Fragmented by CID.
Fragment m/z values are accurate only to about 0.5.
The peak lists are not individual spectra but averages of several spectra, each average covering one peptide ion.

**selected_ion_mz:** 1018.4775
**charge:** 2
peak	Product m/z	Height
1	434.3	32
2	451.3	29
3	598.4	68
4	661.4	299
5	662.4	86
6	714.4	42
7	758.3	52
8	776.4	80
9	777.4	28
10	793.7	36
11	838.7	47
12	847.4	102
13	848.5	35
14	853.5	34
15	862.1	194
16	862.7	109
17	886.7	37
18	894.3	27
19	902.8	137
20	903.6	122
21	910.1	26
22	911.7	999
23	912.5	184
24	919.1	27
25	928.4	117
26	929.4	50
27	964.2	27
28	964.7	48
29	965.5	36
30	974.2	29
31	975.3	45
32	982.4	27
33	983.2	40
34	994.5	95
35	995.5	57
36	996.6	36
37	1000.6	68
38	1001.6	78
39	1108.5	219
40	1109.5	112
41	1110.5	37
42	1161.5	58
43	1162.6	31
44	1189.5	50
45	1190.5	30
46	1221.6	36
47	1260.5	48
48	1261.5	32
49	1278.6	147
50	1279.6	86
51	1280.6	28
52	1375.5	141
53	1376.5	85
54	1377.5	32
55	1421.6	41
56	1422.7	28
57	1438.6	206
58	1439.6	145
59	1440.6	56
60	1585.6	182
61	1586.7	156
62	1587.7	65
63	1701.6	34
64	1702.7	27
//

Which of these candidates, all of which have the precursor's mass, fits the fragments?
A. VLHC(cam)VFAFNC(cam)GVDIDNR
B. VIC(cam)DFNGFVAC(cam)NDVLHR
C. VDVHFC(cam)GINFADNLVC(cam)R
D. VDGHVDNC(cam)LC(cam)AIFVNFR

Choice C (VDVHFC(cam)GINFADNLVC(cam)R).

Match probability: 99%
Fragment assignments: 434.3 y3, 451.3 b4, 598.4 b5, 661.4 y5, 662.4 y5 isotope, 776.4 y6, 777.4 y6 isotope, 847.4 y7, 848.5 y7 isotope, 862.1 y14++, 911.7 y15++, 928.4 b8, 929.4 b8 isotope, 994.5 y8, 995.5 y8 isotope, 1108.5 y9, 1109.5 y9 isotope, 1161.5 a10, 1189.5 b10, 1190.5 b10 isotope, 1221.6 y10, 1278.6 y11, 1279.6 y11 isotope, 1375.5 b12, 1376.5 b12 isotope, 1421.6 y12-NH3, 1422.7 y12-NH3 isotope, 1438.6 y12, 1439.6 y12 isotope, 1585.6 y13 or b14-NH3